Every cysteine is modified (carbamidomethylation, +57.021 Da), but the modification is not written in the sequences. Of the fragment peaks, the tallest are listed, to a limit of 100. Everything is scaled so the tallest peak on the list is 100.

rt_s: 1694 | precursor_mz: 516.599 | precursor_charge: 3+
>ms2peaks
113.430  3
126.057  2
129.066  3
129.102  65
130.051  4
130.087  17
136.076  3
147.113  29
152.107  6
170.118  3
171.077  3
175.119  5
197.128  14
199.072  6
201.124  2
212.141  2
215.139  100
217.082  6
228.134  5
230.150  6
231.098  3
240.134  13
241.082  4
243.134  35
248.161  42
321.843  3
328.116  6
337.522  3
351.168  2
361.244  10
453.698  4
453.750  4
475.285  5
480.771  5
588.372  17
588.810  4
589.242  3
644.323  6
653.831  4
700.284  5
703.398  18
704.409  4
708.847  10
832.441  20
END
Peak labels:
mz,ion
147.113,y1
248.161,y2
361.244,y3
475.285,y4
588.372,y5
703.398,y6
832.441,y7
480.771,y8++
588.810,y10++
243.134,b2
129.102,y1-H2O
130.087,y1-NH3
230.150,y2-H2O
644.323,y11-H2O++
708.847,y12-H2O++
215.139,a2
199.072,internal ES-H2O
217.082,internal ES
228.134,internal LN
Peptide call: LEESEKEDLNITK (confidence 0.99)
PTMs: none | Formula: C65H110N16O27 | Theoretical neutral mass: 1546.7726 Da | Matched intensity: 79% | Organism: Homo sapiens | Measured neutral mass: 1546.775 Da

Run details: Derived from Homo sapiens. Dissociation method: HCD.